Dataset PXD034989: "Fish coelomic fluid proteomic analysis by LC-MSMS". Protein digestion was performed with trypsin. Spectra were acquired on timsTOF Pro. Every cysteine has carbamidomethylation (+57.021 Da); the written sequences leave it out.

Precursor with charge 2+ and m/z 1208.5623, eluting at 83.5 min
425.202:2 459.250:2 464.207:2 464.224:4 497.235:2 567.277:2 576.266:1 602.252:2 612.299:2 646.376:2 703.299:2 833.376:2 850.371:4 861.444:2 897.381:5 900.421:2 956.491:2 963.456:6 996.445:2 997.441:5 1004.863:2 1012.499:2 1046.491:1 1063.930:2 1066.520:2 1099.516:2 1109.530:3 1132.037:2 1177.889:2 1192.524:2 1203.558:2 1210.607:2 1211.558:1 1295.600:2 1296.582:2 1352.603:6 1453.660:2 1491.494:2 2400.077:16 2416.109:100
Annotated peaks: y4 464.224 | y8 897.381 | y9 996.445 | y10 1109.530 | y12 1295.600 | y13 1352.603 | y14 1453.660 | b5 602.252 | b6 703.299 | b7 850.371 | b8 963.456 | y20-H2O++ 1099.516 | b4-NH3 425.202 | b9-H2O 1046.491 | precursor 2416.109
Putative peptide: AEQLCTFLTGGELVCTATGEMK (0.90)
Calculated monoisotopic mass: 2415.1120 Da; Matched intensity: 70%; Bond coverage: 10 of 21; Order not shown by the fragments: A1-C5, G11-E12, C15-T18, G19-K22